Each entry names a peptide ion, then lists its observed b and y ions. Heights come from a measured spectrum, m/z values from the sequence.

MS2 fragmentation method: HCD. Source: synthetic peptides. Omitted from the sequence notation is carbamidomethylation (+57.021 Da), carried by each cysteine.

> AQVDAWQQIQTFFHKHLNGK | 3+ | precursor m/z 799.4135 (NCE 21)
(200.103,100) b2
(299.171,29) b3
(414.198,6) b4
(485.235,12) b5
(671.315,6) b6
(863.463,18) y14++
(956.502,24) y15++
(992.021,12) y16++
(1049.535,41) y17++
(1099.069,53) y18++

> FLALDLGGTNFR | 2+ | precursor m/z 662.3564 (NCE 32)
(175.119,6) y1
(261.160,100) b2
(322.187,3) y2
(332.197,57) b3
(436.230,3) y3
(445.281,2) b4
(537.278,4) y4
(560.308,7) b5
(594.299,16) y5
(651.321,71) y6
(764.405,47) y7
(879.432,57) y8
(992.516,31) y9
(1063.553,55) y10
(1176.637,2) y11

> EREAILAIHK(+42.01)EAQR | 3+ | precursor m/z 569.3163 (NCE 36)
(175.119,16) y1
(286.151,5) b2
(303.178,3) y2
(356.703,2) b6++
(374.215,19) y3
(392.222,1) b7++
(405.714,68) y6++
(415.194,2) b3
(462.257,7) y7++
(486.231,12) b4
(497.775,4) y8++
(503.257,41) y4
(517.293,5) b9++
(554.317,5) y9++
(599.315,33) b5
(602.346,5) b10++
(666.867,8) b11++
(673.363,100) y5
(702.386,4) b12++
(710.899,1) y12++
(712.399,30) b6
(766.415,4) b13++
(783.436,85) b7
(810.422,75) y6
(896.520,44) b8
(923.506,13) y7
(994.543,9) y8
(1033.579,6) b9
(1107.627,3) y9

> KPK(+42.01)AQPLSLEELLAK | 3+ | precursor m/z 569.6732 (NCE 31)
(147.113,4) y1
(218.150,9) y2
(226.155,3) b2
(298.182,24) b5++
(331.234,8) y3
(346.708,16) b6++
(396.261,3) b3
(408.247,1) y7++
(444.318,7) y4
(446.766,6) b8++
(467.298,8) b4
(556.832,6) y10++
(573.361,11) y5
(595.356,100) b5
(632.351,1) b11++
(702.403,28) y6
(805.493,7) b7
(815.487,17) y7
(892.525,6) b8
(902.519,66) y8
(1015.603,4) y9
(1112.656,4) y10

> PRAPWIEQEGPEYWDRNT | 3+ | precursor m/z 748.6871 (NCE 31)
(120.066,17) y1
(254.161,21) b2
(304.669,19) b5++
(325.198,12) b3
(361.211,17) b6++
(390.210,35) y3
(425.732,21) b7++
(427.693,6) y6++
(489.761,29) b8++
(505.237,38) y4
(540.741,58) y8++
(554.283,15) b9++
(569.252,14) y9++
(582.793,17) b10++
(608.330,100) b5
(631.320,7) b11++
(691.316,84) y5
(695.841,14) b12++
(721.414,90) b6
(777.373,5) b13++
(850.457,80) b7
(854.379,79) y6
(978.516,33) b8
(983.422,26) y7
(1062.998,6) b17++
(1080.474,73) y8
(1107.558,42) b9
(1137.496,88) y9
(1164.580,52) b10
(1266.539,28) y10
(1390.675,5) b12
(1394.597,10) y11
(1523.640,8) y12

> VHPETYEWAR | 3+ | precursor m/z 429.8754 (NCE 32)
(175.119,60) y1
(237.135,67) b2
(246.156,35) y2
(432.235,100) y3
(463.230,16) b4
(561.278,66) y4
(564.278,23) b5
(724.341,9) y5
(727.341,7) b6
(825.389,2) y6
(856.384,2) b7

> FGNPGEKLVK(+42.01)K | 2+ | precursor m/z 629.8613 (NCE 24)
(147.113,19) y1
(205.097,13) b2
(317.218,31) y2
(319.140,43) b3
(416.287,9) y3
(470.795,100) y8++
(473.214,2) b5
(527.816,53) y9++
(529.371,11) y4
(556.327,30) y10++
(556.809,16) b10++
(602.257,9) b6
(657.466,14) y5
(730.352,2) b7
(786.508,5) y6
(843.436,3) b8
(843.530,9) y7
(940.583,72) y8
(942.504,21) b9
(1054.625,2) y9
(1111.647,2) y10
(1112.610,20) b10

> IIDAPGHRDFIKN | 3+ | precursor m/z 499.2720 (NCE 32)
(133.061,22) y1
(227.175,27) b2
(261.156,44) y2
(342.202,15) b3
(374.240,4) y3
(413.239,3) b4
(465.251,5) y7++
(493.762,3) y8++
(521.308,6) y4
(542.288,96) y9++
(561.788,5) b10++
(577.807,55) y10++
(635.320,100) y11++
(636.335,9) y5
(691.862,37) y12++
(792.436,3) y6
(929.495,3) y7
(986.517,6) y8
(1083.569,10) y9
(1122.569,7) b10

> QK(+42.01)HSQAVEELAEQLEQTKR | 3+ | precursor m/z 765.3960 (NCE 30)
(175.119,30) y1
(299.171,23) b2
(303.214,9) y2
(326.164,4) b5++
(361.683,14) b6++
(387.727,9) y6++
(404.262,21) y3
(411.217,14) b7++
(436.230,12) b3
(451.756,12) y7++
(475.738,29) b8++
(516.278,23) y8++
(523.262,11) b4
(532.320,31) y4
(540.259,87) b9++
(551.796,27) y9++
(596.801,18) b10++
(608.338,18) y10++
(632.320,15) b11++
(651.321,5) b5
(661.363,76) y5
(672.859,12) y11++
(696.841,8) b12++
(722.358,21) b6
(737.381,16) y12++
(774.447,73) y6
(821.426,24) b7
(822.434,20) y14++
(886.463,12) y15++
(902.505,65) y7
(929.979,49) y16++
(950.469,10) b8
(998.508,76) y17++
(1031.548,93) y8
(1079.512,28) b9
(1102.585,100) y9
(1192.596,8) b10
(1215.669,24) y10
(1263.633,8) b11
(1344.712,13) y11
(1473.754,11) y12

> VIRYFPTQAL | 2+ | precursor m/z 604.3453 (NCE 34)
(132.102,73) y1
(203.139,71) y2
(213.160,7) b2
(331.198,7) y3
(340.200,9) b5++
(369.261,26) b3
(388.726,11) b6++
(432.245,4) y4
(439.250,35) b7++
(503.279,2) b8++
(529.298,11) y5
(532.324,16) b4
(538.798,2) b9++
(679.393,100) b5
(776.445,4) b6
(877.493,23) b7
(995.531,2) y8
(1005.552,15) b8
(1076.589,2) b9

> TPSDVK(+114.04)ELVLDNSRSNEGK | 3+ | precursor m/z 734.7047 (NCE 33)
(147.113,38) y1
(199.108,40) b2
(204.134,58) y2
(286.140,12) b3
(333.177,9) y3
(401.167,34) b4
(446.218,30) y8++
(500.235,24) b5
(560.273,30) y10++
(609.807,23) y11++
(666.349,25) y12++
(730.871,37) y13++
(742.373,10) b6
(777.385,14) y7
(851.940,41) y14++
(871.416,16) b7
(891.428,39) y8
(901.474,29) y15++
(958.987,20) y16++
(984.500,18) b8
(1002.503,49) y17++
(1006.455,67) y9
(1119.539,100) y10
(1218.607,33) y11
(1331.691,16) y12
(1460.734,18) y13